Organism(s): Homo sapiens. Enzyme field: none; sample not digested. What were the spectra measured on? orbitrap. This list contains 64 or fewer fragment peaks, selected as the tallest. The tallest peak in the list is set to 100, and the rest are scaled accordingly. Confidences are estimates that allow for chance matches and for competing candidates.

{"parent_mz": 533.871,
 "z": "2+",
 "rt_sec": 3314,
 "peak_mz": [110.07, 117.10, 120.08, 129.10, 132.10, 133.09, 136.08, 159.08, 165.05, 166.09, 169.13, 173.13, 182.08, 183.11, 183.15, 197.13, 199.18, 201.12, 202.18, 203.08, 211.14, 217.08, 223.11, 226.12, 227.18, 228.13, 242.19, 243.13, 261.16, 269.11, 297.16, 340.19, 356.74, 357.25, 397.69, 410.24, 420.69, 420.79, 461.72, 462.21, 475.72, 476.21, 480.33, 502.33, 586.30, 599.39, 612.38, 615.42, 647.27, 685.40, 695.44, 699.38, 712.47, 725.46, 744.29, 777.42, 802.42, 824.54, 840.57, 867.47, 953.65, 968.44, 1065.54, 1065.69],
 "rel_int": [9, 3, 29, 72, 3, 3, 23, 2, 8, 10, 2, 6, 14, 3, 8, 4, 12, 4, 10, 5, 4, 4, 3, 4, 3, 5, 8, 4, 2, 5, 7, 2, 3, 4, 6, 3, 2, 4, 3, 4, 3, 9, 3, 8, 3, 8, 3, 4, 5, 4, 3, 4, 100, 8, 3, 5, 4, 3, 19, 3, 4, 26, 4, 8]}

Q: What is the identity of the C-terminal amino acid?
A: Leucine or isoleucine, symbol L/I.

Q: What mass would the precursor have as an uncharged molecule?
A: 1065.727 Da, found by subtracting 1.00728 from the m/z and multiplying the difference by 2.

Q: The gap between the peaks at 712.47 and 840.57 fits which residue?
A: Gap of 128.10 observed, consistent with residue mass 128.09 for lysine (K).

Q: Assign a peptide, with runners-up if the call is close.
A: ILKPILRTL
Conf.: 99%
Alternative assignments: none in contention

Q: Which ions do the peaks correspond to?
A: {"132.10": "y(1)", "502.33": "y(4)", "615.42": "y(5)", "712.47": "y(6)", "356.74": "y(6)++", "840.57": "y(7)", "420.79": "y(7)++", "953.65": "y(8)", "227.18": "b(2)", "695.44": "y(6)-NH3", "199.18": "a(2)", "480.33": "int. PILR"}

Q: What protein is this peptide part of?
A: Phospholipid-transporting ATPase ABCA1 (ABCA1, O95477), residues 235 to 243.

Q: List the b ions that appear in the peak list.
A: b2.

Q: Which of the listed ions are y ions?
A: y1, y4, y5, y6, y7 and y8.